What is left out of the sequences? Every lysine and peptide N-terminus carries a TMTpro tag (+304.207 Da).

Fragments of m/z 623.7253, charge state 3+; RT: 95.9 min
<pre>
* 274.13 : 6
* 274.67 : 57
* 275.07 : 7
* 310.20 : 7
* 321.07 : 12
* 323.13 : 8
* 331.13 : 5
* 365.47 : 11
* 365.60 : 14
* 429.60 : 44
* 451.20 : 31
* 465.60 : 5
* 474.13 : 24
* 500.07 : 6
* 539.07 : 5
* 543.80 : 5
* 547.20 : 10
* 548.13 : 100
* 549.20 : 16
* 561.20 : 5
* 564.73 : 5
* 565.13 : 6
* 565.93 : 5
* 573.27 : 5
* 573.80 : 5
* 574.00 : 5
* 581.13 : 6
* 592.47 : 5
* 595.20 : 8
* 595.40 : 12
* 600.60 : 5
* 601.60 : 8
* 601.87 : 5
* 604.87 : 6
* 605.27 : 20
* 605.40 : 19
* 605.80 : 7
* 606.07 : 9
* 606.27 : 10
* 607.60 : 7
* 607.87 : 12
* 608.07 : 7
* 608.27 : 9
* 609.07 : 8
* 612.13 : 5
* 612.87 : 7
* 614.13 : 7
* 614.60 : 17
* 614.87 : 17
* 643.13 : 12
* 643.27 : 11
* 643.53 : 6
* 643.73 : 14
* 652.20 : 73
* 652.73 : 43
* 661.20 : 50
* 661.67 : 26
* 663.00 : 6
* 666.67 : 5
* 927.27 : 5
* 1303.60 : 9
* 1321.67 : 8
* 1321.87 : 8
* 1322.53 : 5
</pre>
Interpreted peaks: y2 or b2 548.13; b6-H2O^2 or y6-H2O^2 652.20; y2^2 or b2^2 274.67; y1 451.20; y6^2 or b6^2 661.67; y5^2 or b5^2 605.27; b3-H2O or y3-H2O 643.27; b4^2 547.20; b6-H2O or y6-H2O 1303.60; b6 or y6 1321.67
Best candidate: ENIKDIPK, 0.80

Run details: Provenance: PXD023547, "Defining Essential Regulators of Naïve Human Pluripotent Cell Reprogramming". Sample origin: Homo sapiens. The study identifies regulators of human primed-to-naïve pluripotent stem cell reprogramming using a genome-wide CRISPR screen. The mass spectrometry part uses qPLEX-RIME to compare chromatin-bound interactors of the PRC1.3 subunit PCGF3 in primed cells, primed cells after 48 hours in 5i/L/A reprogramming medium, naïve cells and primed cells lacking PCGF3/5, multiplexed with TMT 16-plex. The sample: material: pluripotent stem cell chromatin; extract: anti-PCGF3+5 chromatin immunoprecipitation (RIME). Proteins were digested with trypsin. MS instrument: Orbitrap Fusion Lumos | fragmentation: CID. Low-resolution MS/MS; allow 0.5 m/z on fragment masses.